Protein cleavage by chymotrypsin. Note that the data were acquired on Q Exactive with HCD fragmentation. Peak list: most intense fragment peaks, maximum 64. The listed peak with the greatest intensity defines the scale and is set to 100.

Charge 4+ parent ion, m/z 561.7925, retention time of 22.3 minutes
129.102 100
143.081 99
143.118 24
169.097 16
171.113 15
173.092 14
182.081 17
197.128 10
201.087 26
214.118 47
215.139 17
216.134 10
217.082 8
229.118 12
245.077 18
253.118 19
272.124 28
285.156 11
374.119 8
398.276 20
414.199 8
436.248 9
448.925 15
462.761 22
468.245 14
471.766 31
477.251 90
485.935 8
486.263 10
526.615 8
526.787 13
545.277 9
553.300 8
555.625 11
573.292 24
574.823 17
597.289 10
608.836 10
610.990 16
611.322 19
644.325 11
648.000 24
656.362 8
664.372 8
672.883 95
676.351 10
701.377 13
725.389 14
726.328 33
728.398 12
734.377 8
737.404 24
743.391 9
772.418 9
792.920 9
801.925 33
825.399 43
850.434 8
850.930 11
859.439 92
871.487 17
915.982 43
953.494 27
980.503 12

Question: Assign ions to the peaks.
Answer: y6 at 734.377, y10^2 at 574.823, y12^2 at 672.883, y12^3 at 448.925, y13^2 at 737.404, y14^2 at 801.925, y15^2 at 859.439, y15^3 at 573.292, y16^2 at 915.982, y16^3 at 610.990, y17^2 at 980.503, b2 at 143.081, b3 at 214.118, b4 at 285.156, b5 at 414.199, y1-H2O at 129.102, y3-H2O^2 at 173.092, y12-NH3^2 at 664.372, y13-H2O^2 at 728.398, y14-H2O^2 at 792.920, y15-H2O^2 at 850.434, y15-NH3^2 at 850.930, int(PV) at 197.128, int(AE) at 201.087, int(SK) at 216.134, int(SE) at 217.082, int(ID) at 229.118, int(DE) at 245.077, int(AAE) at 272.124, int(DEE) at 374.119, y16^3 iso1 at 611.322

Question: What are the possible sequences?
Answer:
1. AAAAEIDEEPVSKAKQSRSEK (confidence 0.99)

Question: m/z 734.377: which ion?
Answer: It is y6 at m/z 734.377: the last 6 residues (QSRSEK), charge 1+.